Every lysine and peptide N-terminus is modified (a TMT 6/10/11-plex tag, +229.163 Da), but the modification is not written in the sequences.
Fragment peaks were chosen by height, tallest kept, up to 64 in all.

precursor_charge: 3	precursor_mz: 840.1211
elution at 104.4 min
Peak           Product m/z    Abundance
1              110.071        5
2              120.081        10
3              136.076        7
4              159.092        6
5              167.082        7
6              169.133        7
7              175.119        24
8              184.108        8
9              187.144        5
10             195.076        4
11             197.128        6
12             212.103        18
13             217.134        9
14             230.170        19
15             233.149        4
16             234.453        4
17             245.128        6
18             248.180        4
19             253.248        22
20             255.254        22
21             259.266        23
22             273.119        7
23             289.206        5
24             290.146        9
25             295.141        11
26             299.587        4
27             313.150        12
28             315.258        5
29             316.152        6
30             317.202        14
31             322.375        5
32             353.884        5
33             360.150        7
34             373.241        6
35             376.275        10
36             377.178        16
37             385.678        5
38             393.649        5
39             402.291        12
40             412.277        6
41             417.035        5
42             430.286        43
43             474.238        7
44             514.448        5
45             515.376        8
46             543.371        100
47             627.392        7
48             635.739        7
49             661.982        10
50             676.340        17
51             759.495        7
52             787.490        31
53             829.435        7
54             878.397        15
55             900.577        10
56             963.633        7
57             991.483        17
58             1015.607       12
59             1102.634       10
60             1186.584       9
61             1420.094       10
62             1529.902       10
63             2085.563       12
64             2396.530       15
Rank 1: SLLPFIDSPNTLLSDLWSDR (confidence 0.99)
PTMs: only the fixed ones | Formula: C112[13C]4H181N26[15N]O35 | Calculated mass: 2517.3318 Da | Mass error: +3.8 ppm | Matched intensity: 63% | Bond coverage: 13 of 19 | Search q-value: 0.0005 | Neutral mass: 2517.341 Da | Specificity: one end was not made by the enzyme | Residues whose order the peaks leave open: P4-F5, P9-L12, S14-D15, L16-W17
Ion assignments: 120.081 immonium F | 159.092 immonium W | 175.119 y1+ | 184.108 int(PN-CO) | 212.103 int(PN) | 217.134 int(PF-CO) | 230.170 whole tag | 245.128 int(PF) | 273.119 y2-NH3+ | 289.206 a1+ | 290.146 y2+ | 295.141 int(PNT-H2O) | 313.150 int(PNT) | 316.152 int(IDS) | 317.202 b1+ | 360.150 y3-NH3+ | 377.178 y3+ | 402.291 a2+ | 412.277 b2-H2O+ | 430.286 b2+ | 515.376 a3+ | 543.371 b3+ | 676.340 y5+ | 759.495 a5+ | 787.490 b5+ | 878.397 y7+ | 900.577 b6+ | 991.483 y8+ | 1015.607 b7+ | 1102.634 b8+

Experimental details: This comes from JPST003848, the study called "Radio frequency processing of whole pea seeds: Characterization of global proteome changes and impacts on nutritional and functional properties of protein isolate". Sample source (organism): Lathyrus oleraceus subsp. oleraceus. Experimental condition: material: seed protein isolate. Digestion protease: trypsin. Data acquired on Q Exactive.